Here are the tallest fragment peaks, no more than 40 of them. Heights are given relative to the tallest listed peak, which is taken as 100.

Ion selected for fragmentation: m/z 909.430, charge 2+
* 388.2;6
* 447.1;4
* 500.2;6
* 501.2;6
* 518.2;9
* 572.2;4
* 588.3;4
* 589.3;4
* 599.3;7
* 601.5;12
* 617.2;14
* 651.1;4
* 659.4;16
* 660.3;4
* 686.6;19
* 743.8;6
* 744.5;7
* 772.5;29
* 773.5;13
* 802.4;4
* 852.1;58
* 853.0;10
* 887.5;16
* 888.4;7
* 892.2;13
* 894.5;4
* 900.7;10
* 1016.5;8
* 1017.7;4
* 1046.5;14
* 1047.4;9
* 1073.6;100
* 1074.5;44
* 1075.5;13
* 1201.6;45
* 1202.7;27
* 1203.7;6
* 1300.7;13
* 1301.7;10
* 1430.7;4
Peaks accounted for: 388.2 (y3 +VNR), 588.3 (y5 +AE), 659.4 (y6 +A), 772.5 (y7 +I), 887.5 (y8 +D), 1016.5 (y9 +E), 1073.6 (y10 +G), 1201.6 (y11 +K), 601.5 (y11^2+), 1300.7 (y12 +V), 686.6 (y13^2+ +A), 743.8 (y14^2+ +D), 852.1 (y16^2+ +SE), 447.1 (b4), 518.2 (b5 +A), 617.2 (b6 +V), 802.4 (b8 +KG), 1046.5 (b10 +ED), 1430.7 (b14), 501.2 (b5-NH3), 599.3 (b6-H2O), 589.3 (a6), 900.7 (precursor-H2O^2+), 660.3 (y6 isotope), 773.5 (y7 isotope), 888.4 (y8 isotope), 1017.7 (y9 isotope), 1047.4 (b10 isotope), 1074.5 (y10 isotope), 1202.7 (y11 isotope)
Candidates:
- DSEDAVKGEDIAAEVNR (confidence 99%)
Modifications: none
Calculated monoisotopic mass: 1816.8439 Da
Backbone bonds with an ion: 12 of 16
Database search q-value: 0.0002
Source protein: Rrf2 family transcriptional regulator (JK351_09405, A0A8T5CXZ1)
Position in protein: 23-39
Species: Haloferax volcanii

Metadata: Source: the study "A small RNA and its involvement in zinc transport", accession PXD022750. Species: Haloferax volcanii. Sample details: strain: H66; genotype: wild type; material: cells; extract: cytosolic fraction; medium: Hv-Ca medium with uracil; time: exponential phase (OD650 0.6-0.74). The proteins were cleaved with trypsin. Data were collected with CID fragmentation on LTQ Orbitrap Velos. Fragment tolerance: 0.5 m/z.